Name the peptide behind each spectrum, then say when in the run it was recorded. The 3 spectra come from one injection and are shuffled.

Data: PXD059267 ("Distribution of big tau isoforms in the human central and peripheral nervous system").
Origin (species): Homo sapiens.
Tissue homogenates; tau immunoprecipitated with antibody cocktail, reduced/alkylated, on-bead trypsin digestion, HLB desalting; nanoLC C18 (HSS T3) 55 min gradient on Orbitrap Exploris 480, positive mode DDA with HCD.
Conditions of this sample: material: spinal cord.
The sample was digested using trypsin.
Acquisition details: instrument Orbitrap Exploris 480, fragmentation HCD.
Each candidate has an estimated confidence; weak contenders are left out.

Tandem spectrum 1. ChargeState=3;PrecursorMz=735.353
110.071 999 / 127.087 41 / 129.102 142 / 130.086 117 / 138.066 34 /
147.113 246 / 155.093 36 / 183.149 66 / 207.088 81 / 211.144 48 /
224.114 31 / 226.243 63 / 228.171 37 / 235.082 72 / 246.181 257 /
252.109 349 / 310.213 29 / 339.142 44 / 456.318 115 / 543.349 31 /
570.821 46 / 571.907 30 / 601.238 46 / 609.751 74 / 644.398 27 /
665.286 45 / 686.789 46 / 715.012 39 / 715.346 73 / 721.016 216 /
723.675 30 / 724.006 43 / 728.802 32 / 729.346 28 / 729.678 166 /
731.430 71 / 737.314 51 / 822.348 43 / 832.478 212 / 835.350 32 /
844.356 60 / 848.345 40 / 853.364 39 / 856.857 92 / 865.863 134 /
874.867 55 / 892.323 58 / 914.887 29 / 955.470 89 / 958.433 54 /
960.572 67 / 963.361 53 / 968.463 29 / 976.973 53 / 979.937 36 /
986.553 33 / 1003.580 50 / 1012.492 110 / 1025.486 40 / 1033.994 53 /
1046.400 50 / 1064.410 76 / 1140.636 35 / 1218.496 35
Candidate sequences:
1. HNSYTC(cam)EATHK(carb)TSTSPIVK 0.90
Fragment annotation: imm. H at 110.071 | y1-H2O at 129.102 | y1-NH3 at 130.086 | y1 at 147.113 | internal-PI-CO at 183.149 | internal-PI at 211.144 | a2 at 224.114 | y2-H2O at 228.171 | b2-NH3 at 235.082 | y2 at 246.181 | b2 at 252.109 | internal-PIV at 310.213 | b3 at 339.142 | y4 at 456.318 | y5 at 543.349 | y10++ at 570.821 | b10++ at 601.238 | y6 at 644.398 | b11++ at 686.789 | b12-NH3++ at 728.802 | precursor-H2O+++ at 729.346 | precursor-NH3+++ at 729.678 | y7 at 731.430 | b12++ at 737.314 | b14-H2O++ at 822.348 | y8 at 832.478 | b15-H2O++ at 865.863 | b15++ at 874.867 | b7 at 892.323 | b16-NH3++ at 914.887 | b8 at 963.361 | y17-NH3++ at 968.463 | y17++ at 976.973 | b17++ at 979.937 | y9-NH3 at 986.553 | y9 at 1003.580 | y18-NH3++ at 1025.486 | y18++ at 1033.994 | b9-H2O at 1046.400 | b9 at 1064.410 | y10 at 1140.636
tR = 22.1 min

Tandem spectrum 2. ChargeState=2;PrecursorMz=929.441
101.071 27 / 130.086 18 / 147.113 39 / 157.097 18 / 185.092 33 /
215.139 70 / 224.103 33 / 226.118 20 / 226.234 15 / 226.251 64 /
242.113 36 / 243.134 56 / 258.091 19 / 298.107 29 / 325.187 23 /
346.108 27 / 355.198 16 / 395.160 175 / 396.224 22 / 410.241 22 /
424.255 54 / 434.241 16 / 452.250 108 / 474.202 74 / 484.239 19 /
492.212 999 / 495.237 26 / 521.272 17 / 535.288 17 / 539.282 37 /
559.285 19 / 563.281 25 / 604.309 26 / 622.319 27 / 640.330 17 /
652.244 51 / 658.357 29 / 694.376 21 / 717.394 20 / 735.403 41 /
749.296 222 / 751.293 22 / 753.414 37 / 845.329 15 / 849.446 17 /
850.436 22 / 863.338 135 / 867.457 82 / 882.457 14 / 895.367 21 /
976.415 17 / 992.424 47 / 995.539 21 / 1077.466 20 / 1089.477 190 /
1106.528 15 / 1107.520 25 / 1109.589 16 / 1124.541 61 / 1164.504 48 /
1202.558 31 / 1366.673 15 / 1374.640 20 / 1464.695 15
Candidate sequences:
1. LEPSGPISTINPC(cam)PPC(triox)K 0.90
Fragment annotation: y1-NH3 at 130.086 | y1 at 147.113 | internal-PS-CO at 157.097 | internal-PS at 185.092 | a2 at 215.139 | internal-PSG-H2O at 224.103 | internal-PSG at 242.113 | b2 at 243.134 | internal-PC(cam) at 258.091 | y2 at 298.107 | internal-INP at 325.187 | internal-PPC(triox) at 346.108 | internal-SGPI at 355.198 | y3 at 395.160 | internal-PSGPI at 452.250 | y4-H2O at 474.202 | b5 at 484.239 | y4 at 492.212 | internal-PSGPIS at 539.282 | b6-H2O at 563.281 | y5 at 652.244 | b7 at 694.376 | y6 at 749.296 | y7 at 863.338 | b9 at 882.457 | y8 at 976.415 | b10 at 995.539 | y9 at 1077.466 | b11 at 1109.589 | y10 at 1164.504 | b13 at 1366.673 | y12 at 1374.640
tR = 38.4 min

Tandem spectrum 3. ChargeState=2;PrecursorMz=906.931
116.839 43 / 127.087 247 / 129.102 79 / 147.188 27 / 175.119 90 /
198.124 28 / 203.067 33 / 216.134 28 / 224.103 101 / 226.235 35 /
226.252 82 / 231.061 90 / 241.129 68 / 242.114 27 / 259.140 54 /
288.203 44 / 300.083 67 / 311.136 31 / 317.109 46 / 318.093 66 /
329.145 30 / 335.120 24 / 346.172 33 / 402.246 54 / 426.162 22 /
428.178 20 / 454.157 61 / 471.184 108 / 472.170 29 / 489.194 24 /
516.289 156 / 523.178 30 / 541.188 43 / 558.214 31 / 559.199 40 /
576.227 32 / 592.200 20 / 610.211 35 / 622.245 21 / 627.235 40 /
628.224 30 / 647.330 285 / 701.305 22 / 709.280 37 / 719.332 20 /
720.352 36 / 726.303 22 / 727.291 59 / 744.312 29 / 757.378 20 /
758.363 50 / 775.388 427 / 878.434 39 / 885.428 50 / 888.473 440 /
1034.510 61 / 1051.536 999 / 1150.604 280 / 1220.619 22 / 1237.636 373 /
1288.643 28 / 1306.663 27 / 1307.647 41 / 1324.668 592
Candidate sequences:
1. DDSK(carb)SSVYLQMNNLR 0.90
Fragment annotation: y1 at 175.119 | a2 at 203.067 | b2 at 231.061 | internal-SK(carb)-H2O at 241.129 | internal-SK(carb) at 259.140 | y2 at 288.203 | b3-H2O at 300.083 | b3 at 318.093 | internal-SK(carb)S at 346.172 | y3 at 402.246 | b4-H2O at 471.184 | b4-NH3 at 472.170 | b4 at 489.194 | y4 at 516.289 | b5-H2O at 558.214 | b5-NH3 at 559.199 | b5 at 576.227 | y5 at 647.330 | b7-H2O at 744.312 | y6-NH3 at 758.363 | y6 at 775.388 | y7 at 888.473 | y8-NH3 at 1034.510 | y8 at 1051.536 | y9 at 1150.604 | y10-NH3 at 1220.619 | y10 at 1237.636 | y11-H2O at 1306.663 | y11-NH3 at 1307.647 | y11 at 1324.668
tR = 39.3 min